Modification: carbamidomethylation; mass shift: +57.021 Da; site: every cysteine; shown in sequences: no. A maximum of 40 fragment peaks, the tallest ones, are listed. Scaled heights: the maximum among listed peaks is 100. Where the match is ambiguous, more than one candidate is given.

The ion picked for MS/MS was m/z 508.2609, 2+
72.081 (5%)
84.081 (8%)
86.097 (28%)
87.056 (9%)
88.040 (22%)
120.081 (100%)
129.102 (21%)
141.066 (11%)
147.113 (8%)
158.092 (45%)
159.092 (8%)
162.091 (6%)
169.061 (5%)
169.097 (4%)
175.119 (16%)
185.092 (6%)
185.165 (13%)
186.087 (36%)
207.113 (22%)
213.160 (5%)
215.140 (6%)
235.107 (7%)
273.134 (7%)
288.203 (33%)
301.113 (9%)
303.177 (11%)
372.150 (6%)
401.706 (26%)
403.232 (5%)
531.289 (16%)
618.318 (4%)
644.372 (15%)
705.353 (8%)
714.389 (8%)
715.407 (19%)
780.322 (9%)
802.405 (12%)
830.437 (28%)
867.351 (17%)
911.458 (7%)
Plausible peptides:
- NADALQDIR | 99%
Formula: C41H70N14O16
Calculated mass: 1014.5094 Da
Error: -2.1 ppm
Intensity explained: 46%
Backbone bonds with an ion: 7 of 8
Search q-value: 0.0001
Species: Psylliodes chrysocephalus
Measured neutral mass: 1014.507 Da
Residues the ladder does not order: N1-A2
Labelled peaks:
- imm L/I, 86.10
- a1, 87.06
- imm D, 88.04
- a2, 158.09
- b2-NH3, 169.06
- y1, 175.12
- b2, 186.09
- y2, 288.20
- b3, 301.11
- b4, 372.15
- y3, 403.23
- y4, 531.29
- y5, 644.37
- y6, 715.41
- y7, 830.44

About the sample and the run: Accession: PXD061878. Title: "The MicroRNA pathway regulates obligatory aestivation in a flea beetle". The specimen is from Psylliodes chrysocephalus. The enzyme used for digestion was trypsin. The fragmentation method was HCD, and the measurements were made on Q Exactive.